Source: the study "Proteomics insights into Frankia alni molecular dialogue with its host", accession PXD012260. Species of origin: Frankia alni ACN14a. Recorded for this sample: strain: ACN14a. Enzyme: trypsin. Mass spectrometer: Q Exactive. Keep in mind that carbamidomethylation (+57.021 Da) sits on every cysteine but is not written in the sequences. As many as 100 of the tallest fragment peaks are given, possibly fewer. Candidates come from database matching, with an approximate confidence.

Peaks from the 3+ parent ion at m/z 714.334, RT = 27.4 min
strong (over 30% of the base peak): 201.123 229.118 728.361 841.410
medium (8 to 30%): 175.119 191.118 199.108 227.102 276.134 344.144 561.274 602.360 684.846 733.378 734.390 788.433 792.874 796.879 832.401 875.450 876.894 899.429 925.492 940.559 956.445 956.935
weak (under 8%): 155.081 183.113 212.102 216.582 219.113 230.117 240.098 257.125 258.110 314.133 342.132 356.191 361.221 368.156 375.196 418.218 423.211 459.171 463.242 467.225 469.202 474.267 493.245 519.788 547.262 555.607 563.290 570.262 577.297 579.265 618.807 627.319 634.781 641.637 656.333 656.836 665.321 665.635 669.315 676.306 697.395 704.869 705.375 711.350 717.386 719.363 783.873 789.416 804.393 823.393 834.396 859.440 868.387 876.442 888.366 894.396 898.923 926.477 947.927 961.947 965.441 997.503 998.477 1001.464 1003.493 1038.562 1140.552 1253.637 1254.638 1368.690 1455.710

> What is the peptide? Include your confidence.
FAGICHSDIHQAKEEWGR, probability 90%

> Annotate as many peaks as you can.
{"y12 2+": 728.361, "y1": 175.119, "y11 2+": 684.846, "b3": 276.134, "y7": 875.450, "y14 2+": 876.894, "a2": 191.118, "y13 2+": 796.879, "y12": 1455.710, "b2": 219.113, "y16 2+": 961.947, "y6": 804.393, "y16 3+": 641.637, "y8": 1003.493, "y9": 1140.552, "y10 2+": 627.319, "y14-NH3 2+": 868.387, "y5": 676.306, "b8": 888.366, "y11": 1368.690, "y3": 418.218, "y10-NH3 2+": 618.807, "b9": 1001.464, "y8-H2O 2+": 493.245, "y4": 547.262, "b12 2+": 669.315, "y10": 1253.637}
Probably co-isolated: DLDDPESGGSELHADKVAER (3+), giving b2 229.118, b3 344.144, y3 375.196, b4 459.171, y4 474.267, y5 602.360, y6 717.386, y9 1038.562, y11 1254.638